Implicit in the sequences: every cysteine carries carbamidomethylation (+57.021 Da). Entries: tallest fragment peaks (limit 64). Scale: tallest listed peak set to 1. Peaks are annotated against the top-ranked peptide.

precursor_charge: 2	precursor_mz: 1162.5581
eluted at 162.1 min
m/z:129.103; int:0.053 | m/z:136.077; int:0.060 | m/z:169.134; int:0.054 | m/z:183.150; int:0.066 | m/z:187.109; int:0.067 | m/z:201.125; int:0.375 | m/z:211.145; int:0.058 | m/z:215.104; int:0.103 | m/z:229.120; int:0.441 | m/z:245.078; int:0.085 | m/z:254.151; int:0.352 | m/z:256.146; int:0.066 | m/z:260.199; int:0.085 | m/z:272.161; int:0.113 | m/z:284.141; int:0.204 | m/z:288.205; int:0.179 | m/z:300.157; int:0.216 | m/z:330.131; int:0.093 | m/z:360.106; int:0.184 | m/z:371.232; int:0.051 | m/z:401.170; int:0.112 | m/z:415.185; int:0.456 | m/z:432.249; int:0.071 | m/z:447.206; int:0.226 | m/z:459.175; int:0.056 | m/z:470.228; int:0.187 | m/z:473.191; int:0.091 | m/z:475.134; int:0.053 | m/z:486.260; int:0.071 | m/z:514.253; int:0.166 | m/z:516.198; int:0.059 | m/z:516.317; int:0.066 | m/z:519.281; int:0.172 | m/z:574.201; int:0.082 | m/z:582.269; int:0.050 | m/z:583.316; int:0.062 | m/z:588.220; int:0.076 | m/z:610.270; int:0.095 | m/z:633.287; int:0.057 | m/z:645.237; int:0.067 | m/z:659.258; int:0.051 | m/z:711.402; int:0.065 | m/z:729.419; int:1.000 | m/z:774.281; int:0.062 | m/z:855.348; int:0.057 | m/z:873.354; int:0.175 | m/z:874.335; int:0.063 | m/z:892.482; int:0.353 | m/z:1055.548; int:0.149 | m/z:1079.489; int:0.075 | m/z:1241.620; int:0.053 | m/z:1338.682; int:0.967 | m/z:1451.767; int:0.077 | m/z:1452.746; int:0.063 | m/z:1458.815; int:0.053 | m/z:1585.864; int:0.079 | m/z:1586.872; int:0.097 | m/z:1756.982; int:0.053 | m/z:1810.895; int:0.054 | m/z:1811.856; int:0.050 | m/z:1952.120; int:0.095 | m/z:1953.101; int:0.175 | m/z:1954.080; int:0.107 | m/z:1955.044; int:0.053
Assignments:
260.199 → y2 +LK
432.249 → y4 +GD
519.281 → y5 +S
729.419 → y7 +PL
892.482 → y8 +Y
1055.548 → y9 +Y
1241.620 → y10 +W
1338.682 → y11 +P
1451.767 → y12 +I
229.120 → b2 +DL
300.157 → b3 +A
415.185 → b4 +D
514.253 → b5 +V
873.354 → b8 +DDE
129.103 → y1-H2O
711.402 → y7-H2O
855.348 → b8-H2O
201.125 → a2
272.161 → a3
486.260 → a5
183.150 → internal-IP-CO
187.109 → internal-DV-CO
211.145 → internal-IP
215.104 → internal-DV
245.078 → internal-DE
256.146 → internal-PW-CO
284.141 → internal-PW
330.131 → internal-DVD
360.106 → internal-DDE
401.170 → internal-ADVD
447.206 → internal-PWY
459.175 → internal-VDDE
470.228 → internal-PLSGD
473.191 → internal-DDEI
583.316 → internal-PLSGDL
610.270 → internal-PWYY
136.077 → immonium Y
First choice: DLADVDDEIPWYYPLSGDLK (near certain, 99%)
Calculated monoisotopic mass: 2323.0896 Da
Mass error: +5.2 ppm
Matched intensity: 75%
Protein: Sterol 24-C-methyltransferase (ERG6, O74198)
Protein positions: 279-298
Organism: Candida albicans
Neutral mass: 2323.102 Da
Residues the ladder does not order: D1-L2, D6-E8, P14-L15, G17-D18, L19-K20

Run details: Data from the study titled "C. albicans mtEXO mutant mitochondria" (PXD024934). This one is from Candida albicans. Recorded for this sample: material: isolated mitochondria; extract: FASP trypsin digest. Enzyme used for proteolysis: trypsin. Acquired on LTQ Orbitrap Elite with HCD.